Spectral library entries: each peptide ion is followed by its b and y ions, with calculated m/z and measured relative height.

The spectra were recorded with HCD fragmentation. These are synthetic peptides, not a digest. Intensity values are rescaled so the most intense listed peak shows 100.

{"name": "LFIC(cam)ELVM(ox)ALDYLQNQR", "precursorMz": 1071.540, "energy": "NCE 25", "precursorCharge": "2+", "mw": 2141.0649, "mz": [1479.762, 1366.678, 1267.610, 1206.626, 1120.575, 1093.542, 1049.537, 936.453, 875.470, 821.426, 776.401, 663.317, 658.363, 545.279, 534.274, 417.220, 374.244, 261.160], "relInt": [13, 67, 86, 15, 55, 15, 40, 100, 13, 43, 11, 30, 37, 40, 9, 35, 12, 28], "assignment": ["y12", "y11", "y10", "b10", "y9", "b9", "y8", "y7", "b7", "y6", "b6", "b5", "y5", "y4", "b4", "y3", "b3", "b2"]}

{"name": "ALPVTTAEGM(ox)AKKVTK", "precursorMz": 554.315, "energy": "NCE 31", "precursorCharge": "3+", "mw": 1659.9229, "mz": [1280.688, 1179.640, 1078.593, 1007.555, 878.513, 738.908, 690.382, 674.456, 657.858, 640.848, 603.419, 590.324, 583.345, 539.800, 504.281, 475.324, 439.760, 347.229, 282.181, 248.160, 185.128, 147.113], "relInt": [2, 1, 2, 2, 3, 69, 23, 2, 1, 100, 1, 17, 1, 9, 4, 3, 6, 3, 2, 8, 18, 7], "assignment": ["y12", "y11", "y10", "y9", "y8", "y14++", "y13++", "y6", "b13++", "y12++", "y5", "y11++", "b6", "y10++", "y9++", "y4", "y8++", "y3", "b3", "y2", "b2", "y1"]}

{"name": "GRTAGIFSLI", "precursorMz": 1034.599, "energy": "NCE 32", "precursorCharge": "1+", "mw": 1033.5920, "mz": [903.505, 790.421, 703.389, 556.320, 315.178, 245.186, 214.130], "relInt": [100, 59, 35, 48, 79, 29, 49], "assignment": ["b9", "b8", "b7", "b6", "b3", "y2", "b2"]}

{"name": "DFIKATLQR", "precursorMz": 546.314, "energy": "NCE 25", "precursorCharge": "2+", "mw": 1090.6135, "mz": [917.509, 829.525, 789.451, 716.441, 676.366, 588.346, 575.319, 517.309, 504.282, 488.801, 416.262, 415.266, 376.187, 358.724, 303.178, 263.103, 175.119], "relInt": [2, 14, 2, 70, 2, 100, 12, 32, 3, 53, 7, 55, 20, 41, 5, 68, 10], "assignment": ["b8", "y7", "b7", "y6", "b6", "y5", "b5", "y4", "b4", "y8++", "y3", "y7++", "b3", "y6++", "y2", "b2", "y1"]}

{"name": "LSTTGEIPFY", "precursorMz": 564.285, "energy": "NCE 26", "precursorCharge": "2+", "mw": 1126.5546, "mz": [946.488, 799.420, 702.367, 589.283, 539.286, 426.202, 329.150, 201.123, 182.081], "relInt": [26, 8, 27, 12, 21, 67, 20, 14, 100], "assignment": ["b9", "b8", "b7", "b6", "y4", "y3", "y2", "b2", "y1"]}

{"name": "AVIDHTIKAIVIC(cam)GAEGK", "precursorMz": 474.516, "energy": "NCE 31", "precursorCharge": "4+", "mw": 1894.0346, "mz": [949.547, 878.509, 833.419, 750.414, 734.350, 637.330, 621.266, 581.353, 531.819, 475.277, 461.235, 439.758, 404.214, 333.177, 311.137, 284.197, 204.134, 171.113, 147.113], "relInt": [11, 16, 6, 22, 32, 18, 97, 18, 30, 84, 100, 7, 14, 23, 15, 5, 46, 40, 36], "assignment": ["b9", "b8", "y8", "b7", "y7", "b6", "y6", "b11++", "b10++", "b9++", "y5", "b8++", "y4", "y3", "y6++", "b3", "y2", "b2", "y1"]}

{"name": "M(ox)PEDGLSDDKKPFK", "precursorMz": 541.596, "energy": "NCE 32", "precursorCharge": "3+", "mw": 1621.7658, "mz": [1249.642, 1134.615, 976.356, 964.510, 877.478, 861.329, 762.451, 738.372, 689.846, 659.271, 647.424, 625.325, 567.811, 546.186, 519.329, 489.165, 482.759, 439.243, 391.234, 381.729, 374.138, 324.216, 294.181, 245.095, 147.113], "relInt": [7, 7, 2, 41, 20, 3, 20, 90, 45, 8, 20, 35, 39, 18, 42, 3, 49, 14, 100, 63, 9, 42, 19, 19, 44], "assignment": ["y11", "y10", "b9", "y8", "y7", "b8", "y6", "y13++", "y12++", "b6", "y5", "y11++", "y10++", "b5", "y4", "b4", "y8++", "y7++", "y3", "y6++", "b3", "y5++", "y2", "b2", "y1"]}

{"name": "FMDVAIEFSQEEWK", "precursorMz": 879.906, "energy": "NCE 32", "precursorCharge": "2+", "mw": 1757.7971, "mz": [1611.736, 1480.695, 1365.668, 1266.600, 1195.563, 1082.479, 953.444, 953.436, 806.375, 806.372, 806.368, 719.336, 677.333, 591.277, 564.249, 493.212, 462.235, 394.143, 333.192, 279.116, 147.113], "relInt": [1, 12, 7, 48, 40, 57, 40, 40, 32, 32, 32, 9, 4, 15, 16, 11, 10, 100, 20, 23, 6], "assignment": ["y13", "y12", "y11", "y10", "y9", "y8", "b8", "y7", "b7", "y13++", "y6", "y5", "b6", "y4", "b5", "b4", "y3", "b3", "y2", "b2", "y1"]}

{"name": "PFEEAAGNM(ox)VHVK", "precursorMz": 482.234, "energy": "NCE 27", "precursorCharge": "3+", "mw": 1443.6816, "mz": [1071.525, 963.388, 942.483, 871.445, 816.352, 800.408, 743.387, 702.309, 674.322, 649.795, 645.288, 629.344, 600.788, 600.261, 574.251, 536.266, 503.214, 471.745, 436.226, 400.708, 383.240, 374.171, 372.197, 315.176, 246.181, 245.128, 241.658, 147.113], "relInt": [5, 5, 11, 24, 15, 59, 25, 17, 51, 10, 23, 30, 58, 28, 100, 18, 58, 21, 34, 60, 38, 35, 27, 12, 37, 48, 4, 48], "assignment": ["y10", "b9", "y9", "y8", "b8", "y7", "y6", "b7", "y12++", "b12++", "b6", "y5", "y11++", "b11++", "b5", "y10++", "b4", "y9++", "y8++", "y7++", "y3", "b3", "y6++", "y5++", "y2", "b2", "y4++", "y1"]}

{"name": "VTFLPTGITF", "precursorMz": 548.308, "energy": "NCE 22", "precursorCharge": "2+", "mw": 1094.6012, "mz": [930.529, 895.492, 829.482, 716.398, 635.340, 461.276, 348.192, 267.134, 201.123, 166.086], "relInt": [29, 4, 53, 20, 100, 27, 22, 94, 15, 76], "assignment": ["b9", "y8", "b8", "b7", "y6", "b4", "b3", "y2", "b2", "y1"]}